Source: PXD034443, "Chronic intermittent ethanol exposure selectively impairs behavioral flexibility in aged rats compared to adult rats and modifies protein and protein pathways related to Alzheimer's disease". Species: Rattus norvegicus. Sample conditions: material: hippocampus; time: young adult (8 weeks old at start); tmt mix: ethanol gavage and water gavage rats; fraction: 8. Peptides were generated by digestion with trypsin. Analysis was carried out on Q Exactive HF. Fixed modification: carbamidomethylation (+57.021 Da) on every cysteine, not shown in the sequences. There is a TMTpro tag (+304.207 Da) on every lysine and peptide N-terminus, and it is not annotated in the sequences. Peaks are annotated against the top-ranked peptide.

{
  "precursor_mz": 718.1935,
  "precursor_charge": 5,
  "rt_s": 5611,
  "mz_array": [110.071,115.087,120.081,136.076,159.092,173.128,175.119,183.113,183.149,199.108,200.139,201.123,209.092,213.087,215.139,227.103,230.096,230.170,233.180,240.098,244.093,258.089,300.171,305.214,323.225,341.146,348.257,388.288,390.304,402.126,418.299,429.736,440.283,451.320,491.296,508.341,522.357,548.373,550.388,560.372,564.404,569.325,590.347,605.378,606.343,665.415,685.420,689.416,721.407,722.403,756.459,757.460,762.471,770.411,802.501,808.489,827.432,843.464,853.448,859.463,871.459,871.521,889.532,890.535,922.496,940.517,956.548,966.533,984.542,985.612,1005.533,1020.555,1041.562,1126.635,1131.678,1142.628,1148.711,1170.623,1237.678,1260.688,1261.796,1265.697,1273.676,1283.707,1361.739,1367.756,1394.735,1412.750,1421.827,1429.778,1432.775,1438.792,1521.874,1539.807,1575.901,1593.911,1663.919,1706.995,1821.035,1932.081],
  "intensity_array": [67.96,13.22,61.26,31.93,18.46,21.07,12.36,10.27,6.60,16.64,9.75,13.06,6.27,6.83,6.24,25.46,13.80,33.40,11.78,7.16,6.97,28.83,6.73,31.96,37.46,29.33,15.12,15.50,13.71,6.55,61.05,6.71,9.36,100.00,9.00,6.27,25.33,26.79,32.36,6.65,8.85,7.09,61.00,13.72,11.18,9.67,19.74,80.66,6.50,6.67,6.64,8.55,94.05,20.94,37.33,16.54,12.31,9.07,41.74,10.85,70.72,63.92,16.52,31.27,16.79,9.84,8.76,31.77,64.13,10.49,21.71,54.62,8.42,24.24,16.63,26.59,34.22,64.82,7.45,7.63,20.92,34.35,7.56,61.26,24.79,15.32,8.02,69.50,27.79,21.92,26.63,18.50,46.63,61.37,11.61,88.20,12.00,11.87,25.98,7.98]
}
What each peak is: 451.32: y_1 +K | 548.37: y_2 +P | 808.49: y_4 +PY | 1148.71: y_7 +ALR | 1261.80: y_8 +I | 1421.83: y_9 +C | 1593.91: y_11 +AT | 1707.00: y_12 +I | 1821.04: y_13 +N | 770.41: b_4 | 871.46: b_5 +T | 984.54: b_6 +L | 1170.62: b_7 +W | 1283.71: b_8 +L | 1412.75: b_9 +E | 1131.68: y_7-17 | 1575.90: y_11-18 | 1932.08: y_14-18 | 853.45: b_5-18 | 966.53: b_6-18 | 1265.70: b_8-18 | 1394.74: b_9-18 | 843.46: a_5 | 956.55: a_6 | 1142.63: a_7 | 341.15: internal PEN | 110.07: Imm-H | 136.08: Imm-Y | 159.09: Imm-W | 305.21: intact tag
Shortlist: {"NVDHTLWLEQPENIATCIALRPYPK": "near certain"}
Matched intensity: 42% | Cleavages seen: 15 of 24 | Protein: peptidyl-tRNA hydrolase (Ptrhd1, D3ZBG6) | Neutral mass: 3585.931 Da | Residues the ladder does not order: N1-H4, Q10-E12, A15-T16, A19-R21, P22-Y23
Likely also present: LGDVISIQPCPDVK, 3+, precursor 717.08. Ions: 550.39: y_2 | 590.35: b_3 | 665.42: y_3 | 689.42: b_4 | 762.47: y_4 | 802.50: b_5 | 889.53: b_6 | 922.50: y_5 | 1260.69: y_8